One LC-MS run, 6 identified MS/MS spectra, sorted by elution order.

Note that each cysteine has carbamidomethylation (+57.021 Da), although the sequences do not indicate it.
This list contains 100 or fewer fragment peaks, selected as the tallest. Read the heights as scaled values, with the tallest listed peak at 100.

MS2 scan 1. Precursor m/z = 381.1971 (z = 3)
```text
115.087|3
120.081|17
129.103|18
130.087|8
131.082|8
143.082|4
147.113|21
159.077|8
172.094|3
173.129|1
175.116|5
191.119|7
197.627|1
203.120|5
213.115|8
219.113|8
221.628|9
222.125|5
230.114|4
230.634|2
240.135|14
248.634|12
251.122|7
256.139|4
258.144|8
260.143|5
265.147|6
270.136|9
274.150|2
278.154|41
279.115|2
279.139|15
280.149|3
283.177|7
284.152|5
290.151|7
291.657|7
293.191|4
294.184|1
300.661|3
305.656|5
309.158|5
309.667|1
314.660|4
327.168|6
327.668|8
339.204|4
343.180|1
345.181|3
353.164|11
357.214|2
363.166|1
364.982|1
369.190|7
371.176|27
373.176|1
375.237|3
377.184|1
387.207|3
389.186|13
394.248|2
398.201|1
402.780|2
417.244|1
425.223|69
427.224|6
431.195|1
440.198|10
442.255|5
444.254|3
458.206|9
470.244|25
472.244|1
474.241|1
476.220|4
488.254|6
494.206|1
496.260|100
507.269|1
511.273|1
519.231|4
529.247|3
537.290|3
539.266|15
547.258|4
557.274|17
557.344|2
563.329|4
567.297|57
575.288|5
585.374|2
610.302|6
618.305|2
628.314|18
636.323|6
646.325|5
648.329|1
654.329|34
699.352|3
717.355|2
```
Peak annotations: 496.260 -> y4; 425.223 -> y3; 567.297 -> y5; 278.154 -> y2; 654.329 -> y6; 371.176 -> b3-H2O; 470.244 -> b4-H2O; 147.113 -> y1; 628.314 -> b6-H2O; 129.103 -> y1-H2O; 557.274 -> b5-H2O; 120.081 -> Imm-F; 279.139 -> b5-H2O^2; 240.135 -> b2-H2O; 389.186 -> b3; 248.634 -> y4^2; 219.113 -> int. AF; 131.082 -> int. SA-CO; 213.115 -> y3^2; 258.144 -> b2; 159.077 -> int. SA; 327.668 -> y6^2; 130.087 -> y1-NH3; 191.119 -> int. AF-CO; 251.122 -> int. FM-CO; 290.151 -> int. AAF; 488.254 -> b4; 636.323 -> y6-H2O; 646.325 -> b6; 575.288 -> b5; 284.152 -> y5^2; 260.143 -> y2-H2O; 314.660 -> b6-H2O^2; 143.082 -> int. AA; 230.114 -> int. SAA; 699.352 -> b7-H2O; 115.087 -> int. AA-CO; 717.355 -> b7; 279.115 -> int. FM; 377.184 -> int. SAAF
Match: EKMVSAAFMK (0.99)
Mods: none | Chemical formula: C50H84N12O14S2

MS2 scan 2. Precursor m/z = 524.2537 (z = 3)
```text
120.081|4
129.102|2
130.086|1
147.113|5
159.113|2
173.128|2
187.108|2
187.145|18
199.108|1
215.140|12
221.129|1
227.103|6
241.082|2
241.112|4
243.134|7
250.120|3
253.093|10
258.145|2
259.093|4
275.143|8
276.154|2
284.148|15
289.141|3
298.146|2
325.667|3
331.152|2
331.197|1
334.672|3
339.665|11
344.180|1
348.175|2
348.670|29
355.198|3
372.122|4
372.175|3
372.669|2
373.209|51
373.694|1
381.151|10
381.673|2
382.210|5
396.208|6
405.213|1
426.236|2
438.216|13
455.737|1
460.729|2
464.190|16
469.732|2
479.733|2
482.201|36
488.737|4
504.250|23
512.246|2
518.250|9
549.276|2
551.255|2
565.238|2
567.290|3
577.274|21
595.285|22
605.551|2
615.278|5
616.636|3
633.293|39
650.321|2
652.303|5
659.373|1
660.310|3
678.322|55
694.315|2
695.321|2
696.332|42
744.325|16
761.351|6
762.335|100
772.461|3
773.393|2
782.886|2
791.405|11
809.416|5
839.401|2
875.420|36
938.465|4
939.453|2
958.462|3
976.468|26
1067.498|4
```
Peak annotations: 762.335 -> y6; 678.322 -> b6-H2O; 373.209 -> y3; 696.332 -> b6; 633.293 -> y5; 875.420 -> y7; 482.201 -> b4; 348.670 -> b6^2; 976.468 -> y8; 504.250 -> y4; 595.285 -> b5; 577.274 -> b5-H2O; 187.145 -> int. TI-CO; 744.325 -> y6-H2O; 464.190 -> b4-H2O; 438.216 -> y7^2; 215.140 -> int. TI; 339.665 -> b6-H2O^2; 791.405 -> b7-H2O; 253.093 -> b2; 381.151 -> b3; 518.250 -> parent-H2O^3; 243.134 -> int. IQ[+0.9840]; 396.208 -> b7-H2O^2; 227.103 -> int. PE; 809.416 -> b7; 615.278 -> y5-H2O; 147.113 -> y1; 488.737 -> y8^2; 938.465 -> b8; 1067.498 -> b9; 259.093 -> int. Q[+0.9840]E; 567.290 -> a5; 958.462 -> y8-H2O; 289.141 -> b5-H2O^2; 372.175 -> int. IQ[+0.9840]E; 355.198 -> y3-H2O; 372.669 -> y6-H2O^2; 381.673 -> y6^2; 460.729 -> b8-H2O^2; 298.146 -> b5^2; 276.154 -> y2; 479.733 -> y8-H2O^2; 469.732 -> b8^2; 258.145 -> y2-H2O; 187.108 -> y3^2; 241.082 -> int. Q[+0.9840]E-H2O; 129.102 -> y1-H2O; 130.086 -> y1-NH3; 405.213 -> b7^2; 344.180 -> int. TIQ[+0.9840]; 199.108 -> int. PE-CO
Match: DHQTITIQ[+0.9840]EMPEK (0.99)
Mods: deamidation on Q8 | Chemical formula: C66H107N17O25S

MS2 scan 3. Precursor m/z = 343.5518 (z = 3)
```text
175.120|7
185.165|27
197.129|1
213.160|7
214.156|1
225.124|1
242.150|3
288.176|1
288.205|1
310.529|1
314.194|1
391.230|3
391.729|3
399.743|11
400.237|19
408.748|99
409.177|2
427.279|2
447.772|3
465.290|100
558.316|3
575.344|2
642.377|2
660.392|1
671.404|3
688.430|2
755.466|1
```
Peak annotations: 465.290 -> y7^2; 408.748 -> y6^2; 185.165 -> a2; 400.237 -> y6-NH3^2; 175.120 -> y1; 213.160 -> b2; 242.150 -> int. LQ; 558.316 -> y4-NH3; 671.404 -> y5-NH3; 688.430 -> y5; 427.279 -> y3-NH3; 575.344 -> y4; 214.156 -> int. LQ-CO; 314.194 -> y2-NH3; 288.176 -> y4^2; 310.529 -> y7^3
Match: VLQLMLRR (0.99)
Mods: none | Chemical formula: C45H85N15O10S

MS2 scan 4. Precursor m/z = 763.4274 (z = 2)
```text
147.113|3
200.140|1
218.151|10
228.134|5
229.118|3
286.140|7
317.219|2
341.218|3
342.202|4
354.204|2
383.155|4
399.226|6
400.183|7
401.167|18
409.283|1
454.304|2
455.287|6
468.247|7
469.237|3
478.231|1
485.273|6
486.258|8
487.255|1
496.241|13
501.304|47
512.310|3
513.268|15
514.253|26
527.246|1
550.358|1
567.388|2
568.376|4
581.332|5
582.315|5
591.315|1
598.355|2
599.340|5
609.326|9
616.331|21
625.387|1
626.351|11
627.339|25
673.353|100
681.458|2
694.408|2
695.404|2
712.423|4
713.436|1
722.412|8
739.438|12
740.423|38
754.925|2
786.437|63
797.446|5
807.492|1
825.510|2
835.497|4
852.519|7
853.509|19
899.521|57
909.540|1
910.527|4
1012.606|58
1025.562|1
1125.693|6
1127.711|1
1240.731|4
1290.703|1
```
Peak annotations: 673.353 -> y7; 786.437 -> y8; 1012.606 -> y10; 899.521 -> y9; 501.304 -> y5; 740.423 -> b7; 514.253 -> b5; 627.339 -> b6; 616.331 -> y6; 853.509 -> b8; 401.167 -> b4; 496.241 -> b5-H2O; 218.151 -> y2; 609.326 -> b6-H2O; 722.412 -> b7-H2O; 486.258 -> a5; 286.140 -> b3; 455.287 -> int. IN[+0.9840]IL; 1125.693 -> y11; 399.226 -> int. LIGD; 599.340 -> a6; 835.497 -> b8-H2O; 712.423 -> a7; 910.527 -> b9; 342.202 -> int. IN[+0.9840]I; 383.155 -> b4-H2O; 147.113 -> y1; 229.118 -> int. DI; 317.219 -> y3; 825.510 -> a8; 200.140 -> y2-H2O; 1290.703 -> b13-H2O; 1025.562 -> b10
Match: GDIN[+0.9840]ILLIGDPSVAK (0.99)
Mods: deamidation on N4 | Chemical formula: C68H116N16O23

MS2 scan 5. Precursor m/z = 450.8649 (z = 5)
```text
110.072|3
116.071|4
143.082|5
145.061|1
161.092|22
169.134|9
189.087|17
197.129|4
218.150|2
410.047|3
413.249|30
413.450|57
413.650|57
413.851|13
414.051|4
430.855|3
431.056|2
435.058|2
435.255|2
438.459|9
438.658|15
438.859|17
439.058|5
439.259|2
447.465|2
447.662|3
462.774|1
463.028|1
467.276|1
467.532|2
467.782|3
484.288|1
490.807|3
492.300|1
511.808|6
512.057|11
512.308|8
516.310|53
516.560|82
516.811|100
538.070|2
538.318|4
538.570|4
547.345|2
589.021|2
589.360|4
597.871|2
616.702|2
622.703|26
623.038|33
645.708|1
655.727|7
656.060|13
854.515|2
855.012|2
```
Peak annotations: 413.650 -> y19^5 M+2; 413.450 -> y19^5 M+1; 623.038 -> y17^3 M+1; 413.249 -> y19^5; 622.703 -> y17^3; 161.092 -> a2; 189.087 -> b2; 656.060 -> y18^3 M+1; 413.851 -> y19^5 M+3; 655.727 -> y18^3; 589.360 -> y11-NH3^2; 447.662 -> parent-NH3^5 M+1; 110.072 -> Imm-H; 490.807 -> y9^2; 597.871 -> y11^2; 218.150 -> y2; 589.021 -> y16^3; 447.465 -> parent-NH3^5; 547.345 -> y10^2
Match: TSPVTARTLETLIRLATAHAK (0.90)
Mods: none | Chemical formula: C98H172N30O30

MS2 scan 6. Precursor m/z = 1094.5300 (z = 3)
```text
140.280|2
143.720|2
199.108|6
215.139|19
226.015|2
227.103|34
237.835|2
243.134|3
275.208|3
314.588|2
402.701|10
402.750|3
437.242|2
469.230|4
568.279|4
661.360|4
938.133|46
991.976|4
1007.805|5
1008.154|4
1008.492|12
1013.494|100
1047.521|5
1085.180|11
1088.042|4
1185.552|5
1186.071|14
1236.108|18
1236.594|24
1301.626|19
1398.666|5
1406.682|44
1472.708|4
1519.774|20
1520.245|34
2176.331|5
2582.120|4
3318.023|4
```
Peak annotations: 1013.494 -> y25^3; 1406.682 -> y23^2; 1301.626 -> y21^2; 215.139 -> a2; 1236.108 -> y20^2; 1047.521 -> y17^2; 1185.552 -> y19^2; 469.230 -> b4; 661.360 -> b6-H2O; 568.279 -> int. PEPLM; 275.208 -> y2; 243.134 -> b2; 437.242 -> int. LPEP
Match: ELPEPLMTFELYDEWIQASNVQEQDKK via the M+1 peak (0.90)
Mods: none | Chemical formula: C147H222N34O49S

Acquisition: Species sampled: Homo sapiens. Digestion: trypsin. MS2 fragmentation method: HCD.